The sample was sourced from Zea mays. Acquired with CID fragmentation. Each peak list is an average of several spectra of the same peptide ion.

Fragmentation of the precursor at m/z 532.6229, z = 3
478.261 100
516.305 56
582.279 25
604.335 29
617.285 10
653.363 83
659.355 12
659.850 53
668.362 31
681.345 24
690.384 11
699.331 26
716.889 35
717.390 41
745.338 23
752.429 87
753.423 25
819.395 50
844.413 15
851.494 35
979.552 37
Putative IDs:
* YPQDIQVVHEVIR: 0.99
Chemical formula: C72H114N20O21
Intensity explained: 89%
Bond coverage: 8 of 12
Order not shown by the fragments: D4-I5, E10-R13
What each peak is: 478.261 (y12+++) | 752.429 (y6+) | 653.363 (y5+) | 516.305 (y4+) | 659.850 (y11-NH3++) | 717.390 (y12++ M+1) | 979.552 (y8+) | 716.889 (y12++) | 851.494 (y7+) | 668.362 (y11++) | 604.335 (y10++) | 582.279 (int. PQDIQ) | 753.423 (y6+ M+1) | 681.345 (int. PQDIQV) | 745.338 (b6+) | 844.413 (b7+) | 659.355 (y11-H2O++) | 617.285 (b5+)